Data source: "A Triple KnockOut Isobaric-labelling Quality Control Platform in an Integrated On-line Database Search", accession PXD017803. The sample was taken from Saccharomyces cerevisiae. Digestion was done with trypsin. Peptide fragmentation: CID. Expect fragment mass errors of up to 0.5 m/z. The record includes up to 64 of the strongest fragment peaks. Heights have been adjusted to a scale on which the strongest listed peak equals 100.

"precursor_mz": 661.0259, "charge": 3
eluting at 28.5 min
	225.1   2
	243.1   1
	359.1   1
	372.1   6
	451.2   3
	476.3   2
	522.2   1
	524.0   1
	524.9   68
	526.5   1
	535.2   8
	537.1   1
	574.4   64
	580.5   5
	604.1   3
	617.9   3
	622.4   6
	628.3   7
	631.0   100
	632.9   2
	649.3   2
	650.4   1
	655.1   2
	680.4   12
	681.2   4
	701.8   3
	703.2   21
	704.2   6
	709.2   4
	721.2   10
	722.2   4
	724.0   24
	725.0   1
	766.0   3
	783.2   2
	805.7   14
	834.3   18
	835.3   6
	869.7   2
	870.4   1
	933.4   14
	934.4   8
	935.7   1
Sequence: (ac)-SIEYSVIVPAYHEK(itraq8) 99%
Calculated mass: 1980.0511 Da
Error: +2.4 ppm
Intensity explained: 88%
Bonds covered: 10 of 13
Species: Saccharomyces cerevisiae
Residues the ladder does not order: S1-I2, P9-Y11
Peak assignments: 451.2 is y1 | 524.9 is y6++ | 574.4 is y7++ | 631.0 is y8++ | 680.4 is y9++ | 724.0 is y10++ | 805.7 is y11++ | 869.7 is y12++ | 243.1 is b2 | 372.1 is b3 | 535.2 is b4 | 721.2 is b6 | 834.3 is b7 | 933.4 is b8 | 632.9 is b11++ | 701.8 is b12++ | 766.0 is b13++ | 604.1 is b5-H2O | 703.2 is b6-H2O | 655.1 is p-H2O+++ | 704.2 is b6-H2O isotope | 722.2 is b6 isotope | 835.3 is b7 isotope